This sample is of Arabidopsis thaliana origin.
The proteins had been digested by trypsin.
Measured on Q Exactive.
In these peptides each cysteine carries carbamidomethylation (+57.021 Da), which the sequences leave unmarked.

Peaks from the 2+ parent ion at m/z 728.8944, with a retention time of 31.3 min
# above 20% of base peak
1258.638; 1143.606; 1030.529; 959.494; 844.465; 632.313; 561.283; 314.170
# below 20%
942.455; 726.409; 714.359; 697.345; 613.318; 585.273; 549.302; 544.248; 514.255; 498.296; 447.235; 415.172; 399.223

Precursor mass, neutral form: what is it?
Neutral mass: 1455.774 Da; formula: (m/z − 1.00728) × 2.

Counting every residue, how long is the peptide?
It contains 13 residues.

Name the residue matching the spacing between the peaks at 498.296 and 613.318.
The difference is 115.022, which corresponds to aspartate (D), residue mass 115.027.

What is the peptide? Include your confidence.
VVDLADIVANNWK
Certainty: very strong, 99%
Lower-ranked matches: none close

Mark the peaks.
{"y3": 447.235, "y4": 561.283, "y5": 632.313, "y7": 844.465, "y8": 959.494, "y9": 1030.529, "y10": 1143.606, "y11": 1258.638, "b3": 314.170, "b5": 498.296, "b6": 613.318, "b7": 726.409, "y4-NH3": 544.248, "y6-NH3": 714.359, "y8-NH3": 942.455, "internal VDLA": 399.223, "internal NNW": 415.172}

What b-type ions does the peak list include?
b3, b5, b6 and b7.

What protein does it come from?
Glyceraldehyde-3-phosphate dehydrogenase GAPA1, chloroplastic (GAPA1, P25856), residues 384 to 396; it is shared, with other genes numbering 5.